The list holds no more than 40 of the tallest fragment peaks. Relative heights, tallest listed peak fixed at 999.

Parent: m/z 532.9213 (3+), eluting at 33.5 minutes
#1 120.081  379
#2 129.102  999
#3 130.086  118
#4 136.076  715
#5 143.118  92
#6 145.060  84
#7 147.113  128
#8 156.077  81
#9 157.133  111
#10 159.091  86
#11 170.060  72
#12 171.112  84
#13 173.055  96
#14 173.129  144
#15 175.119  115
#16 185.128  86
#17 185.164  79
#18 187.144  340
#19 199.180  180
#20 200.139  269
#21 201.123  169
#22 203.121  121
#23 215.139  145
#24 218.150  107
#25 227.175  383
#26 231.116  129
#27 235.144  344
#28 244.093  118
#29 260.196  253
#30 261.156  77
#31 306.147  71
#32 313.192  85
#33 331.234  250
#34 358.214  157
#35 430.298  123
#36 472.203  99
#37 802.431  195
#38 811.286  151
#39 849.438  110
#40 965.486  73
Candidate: DGEQHEDLNEVAKL (probable, 90%)
Monoisotopic mass: 1595.7427 Da
Mass error: -0.4 ppm
Share of listed intensity explained: 13%
Backbone bonds with an ion: 5 of 13
Measured neutral mass: 1595.742 Da
Peaks accounted for:
145.060	a2
173.055	b2
260.196	y2
331.234	y3
430.298	y4
811.286	b7

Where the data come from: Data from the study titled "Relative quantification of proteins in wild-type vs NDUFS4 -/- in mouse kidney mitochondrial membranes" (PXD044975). Organism(s): Mus musculus. Sample details: material: kidney mitochondrial membranes; genotype: Ndufs4 knockout (-/-); health: Leigh syndrome model; time: age 4-5 weeks. Digestion: trypsin. Peptides were fragmented with HCD and the spectra were recorded on Q Exactive HF.